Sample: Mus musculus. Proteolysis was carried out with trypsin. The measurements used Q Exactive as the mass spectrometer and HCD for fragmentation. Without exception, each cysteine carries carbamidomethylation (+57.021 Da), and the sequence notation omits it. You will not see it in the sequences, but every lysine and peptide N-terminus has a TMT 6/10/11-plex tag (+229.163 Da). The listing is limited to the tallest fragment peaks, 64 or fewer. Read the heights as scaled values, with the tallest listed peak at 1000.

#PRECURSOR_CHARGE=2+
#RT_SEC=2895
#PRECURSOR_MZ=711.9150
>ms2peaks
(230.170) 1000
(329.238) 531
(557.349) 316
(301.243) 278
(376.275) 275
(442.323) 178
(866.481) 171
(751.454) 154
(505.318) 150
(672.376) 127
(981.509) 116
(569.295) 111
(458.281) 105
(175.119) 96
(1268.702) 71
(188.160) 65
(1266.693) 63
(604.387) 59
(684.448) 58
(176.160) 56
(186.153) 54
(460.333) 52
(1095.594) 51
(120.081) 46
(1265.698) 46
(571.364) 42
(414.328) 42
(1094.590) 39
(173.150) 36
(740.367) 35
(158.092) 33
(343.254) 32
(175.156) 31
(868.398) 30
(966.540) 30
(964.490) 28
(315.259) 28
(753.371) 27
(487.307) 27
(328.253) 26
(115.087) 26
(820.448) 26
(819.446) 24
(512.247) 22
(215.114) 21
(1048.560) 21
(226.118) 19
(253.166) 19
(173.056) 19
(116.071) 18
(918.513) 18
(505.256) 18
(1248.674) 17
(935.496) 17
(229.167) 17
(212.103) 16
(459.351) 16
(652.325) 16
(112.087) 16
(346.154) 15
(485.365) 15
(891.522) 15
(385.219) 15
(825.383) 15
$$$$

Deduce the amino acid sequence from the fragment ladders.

The precursor is at m/z 711.9150, its charge is 2+, and its neutral mass is 1421.815 Da.

y-ion series, C-terminus onward, starting at 19.018 (water plus a proton):
y1 376.275: +357.257 = K(+229.16)
y2 505.318: +129.043 = E
y3 604.387: +99.069 = V
y4 751.454: +147.067 = F
y5 866.481: +115.027 = D
y6 981.509: +115.028 = a gap consistent with D
y7 1094.590: +113.081 = L/I
What remains between the final y ion and the whole peptide (MH+)? 328.23 = V with the terminal +229.16

Reading the b ions from the N-terminus, with a proton (1.007) as the start:
b1 329.238: +328.231 = V with the terminal +229.16
b2 442.323: +113.085 = L/I
b3 557.349: +115.026 = a gap consistent with D
b4 672.376: +115.027 = D
b5 819.446: +147.070 = F
b6 918.513: +99.067 = V
Delta mass, final b ion to full peptide (MH+ minus water): 486.30 = a gap consistent with E + K(+229.16)

These singly charged ions give only part of the sequence: VL[gap 115.026]DFVEK. Each L may be isoleucine.

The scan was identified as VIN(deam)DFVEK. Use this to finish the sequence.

Gap 115.026 -> N(deam) (115.027)
Total: 1421.817 Da calculated, 1421.815 Da from the precursor.

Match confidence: firm, 99%
Ion assignments: 230.17 is whole tag; 329.24 is b1; 557.35 is b3; 301.24 is a1; 376.28 is y1; 442.32 is b2; 866.48 is y5; 751.45 is y4; 505.32 is y2; 672.38 is b4; 981.51 is y6; 604.39 is y3; 1095.59 is y7 isotope; 120.08 is immonium F; 414.33 is a2; 1094.59 is y7; 964.49 is y6-NH3; 487.31 is y2-H2O; 820.45 is b5 isotope; 819.45 is b5; 918.51 is b6